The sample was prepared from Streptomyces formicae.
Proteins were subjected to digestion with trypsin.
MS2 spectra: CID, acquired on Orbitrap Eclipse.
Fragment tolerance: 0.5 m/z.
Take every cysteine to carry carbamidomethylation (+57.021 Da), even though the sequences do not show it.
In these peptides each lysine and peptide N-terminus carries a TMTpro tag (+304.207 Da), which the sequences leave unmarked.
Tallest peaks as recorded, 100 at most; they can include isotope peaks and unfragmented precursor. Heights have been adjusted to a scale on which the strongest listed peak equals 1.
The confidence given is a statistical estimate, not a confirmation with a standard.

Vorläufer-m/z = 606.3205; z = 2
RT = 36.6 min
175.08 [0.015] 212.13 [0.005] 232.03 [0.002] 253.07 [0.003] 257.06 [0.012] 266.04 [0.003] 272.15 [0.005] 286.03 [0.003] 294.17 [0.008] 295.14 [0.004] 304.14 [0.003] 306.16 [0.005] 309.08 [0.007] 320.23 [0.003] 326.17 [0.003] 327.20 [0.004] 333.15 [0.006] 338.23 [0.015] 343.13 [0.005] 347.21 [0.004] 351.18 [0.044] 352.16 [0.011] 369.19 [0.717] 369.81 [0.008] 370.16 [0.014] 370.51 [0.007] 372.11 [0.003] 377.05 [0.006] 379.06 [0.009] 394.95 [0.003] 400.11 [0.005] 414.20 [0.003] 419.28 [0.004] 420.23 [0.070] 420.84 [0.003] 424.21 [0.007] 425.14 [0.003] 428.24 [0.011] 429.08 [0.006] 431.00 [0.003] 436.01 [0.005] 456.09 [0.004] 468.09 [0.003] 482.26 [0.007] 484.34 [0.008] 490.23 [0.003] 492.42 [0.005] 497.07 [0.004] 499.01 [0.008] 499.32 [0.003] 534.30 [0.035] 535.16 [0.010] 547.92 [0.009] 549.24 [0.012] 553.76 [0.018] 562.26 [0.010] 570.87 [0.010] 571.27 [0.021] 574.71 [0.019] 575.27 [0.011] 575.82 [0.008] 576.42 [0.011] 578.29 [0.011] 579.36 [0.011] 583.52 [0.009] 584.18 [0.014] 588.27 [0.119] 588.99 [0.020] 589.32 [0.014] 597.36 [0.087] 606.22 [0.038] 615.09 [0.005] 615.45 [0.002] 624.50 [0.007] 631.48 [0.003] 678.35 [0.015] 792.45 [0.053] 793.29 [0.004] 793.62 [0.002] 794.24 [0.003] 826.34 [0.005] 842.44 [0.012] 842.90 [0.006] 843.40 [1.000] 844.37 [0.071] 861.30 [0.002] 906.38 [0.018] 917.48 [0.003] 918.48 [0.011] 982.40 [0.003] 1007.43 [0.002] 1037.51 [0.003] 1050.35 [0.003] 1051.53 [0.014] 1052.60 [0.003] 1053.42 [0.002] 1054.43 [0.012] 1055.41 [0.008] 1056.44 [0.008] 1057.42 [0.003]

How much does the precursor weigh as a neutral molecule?
The calculation (m/z − 1.00728) × 2 returns 1210.626 Da.

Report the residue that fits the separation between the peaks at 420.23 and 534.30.
The gap equals 114.07 and corresponds to asparagine (N), which has a residue mass of 114.04.

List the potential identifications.
1) DNPPDPPR | confident

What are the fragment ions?
351.18 -> y3-18 | 352.16 -> y3-18 13C | 369.19 -> y3 | 420.23 -> b1 | 534.30 -> b2 | 535.16 -> b2 13C | 597.36 -> parent-18^2 | 792.45 -> y7 | 793.29 -> y7 13C | 843.40 -> b5 | 844.37 -> b5 13C